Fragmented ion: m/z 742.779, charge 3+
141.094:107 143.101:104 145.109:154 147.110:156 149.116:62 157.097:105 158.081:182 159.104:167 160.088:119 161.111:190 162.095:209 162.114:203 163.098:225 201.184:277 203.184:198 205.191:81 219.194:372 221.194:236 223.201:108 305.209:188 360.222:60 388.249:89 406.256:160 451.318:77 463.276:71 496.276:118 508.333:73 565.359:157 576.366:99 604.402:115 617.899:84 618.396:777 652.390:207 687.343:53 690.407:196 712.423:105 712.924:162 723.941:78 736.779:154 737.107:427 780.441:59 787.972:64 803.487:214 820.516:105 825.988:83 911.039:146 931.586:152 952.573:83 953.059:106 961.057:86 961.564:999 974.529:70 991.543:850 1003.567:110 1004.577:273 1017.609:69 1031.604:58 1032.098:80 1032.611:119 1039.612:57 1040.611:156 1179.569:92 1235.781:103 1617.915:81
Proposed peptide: [iTRAQ8plex]-TGLNLK[iTRAQ8plex]PNQSGGK[iTRAQ8plex]
Chance of being right: 99%
Runners-up: none
Calculated mass: 2225.3260 Da | Explained intensity: 42% | Bond coverage: 11 of 12 | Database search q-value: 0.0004 | Observed mass: 2225.315 Da
Peak annotations:
cleaved tag	305.209
b1	406.256
y1	451.318
b2	463.276
y7^2	496.276
y2	508.333
y3	565.359
b3	576.366
b6^2	618.396
y4	652.390
b4	690.407
y8^2	712.423
y8^2 M+1	712.924
b8^2	723.941
p-H2O^3	736.779
p-NH3^3	737.107
y5	780.441
b9^2	787.972
b5	803.487
y10^2	825.988
y12^2	911.039
y7-NH3	974.529
y7	991.543
b6	1235.781

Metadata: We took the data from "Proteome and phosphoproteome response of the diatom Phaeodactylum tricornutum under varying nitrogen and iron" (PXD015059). Sample: Phaeodactylum tricornutum. The sample: material: cells. Digest: trypsin. MS/MS acquired on LTQ Orbitrap Velos.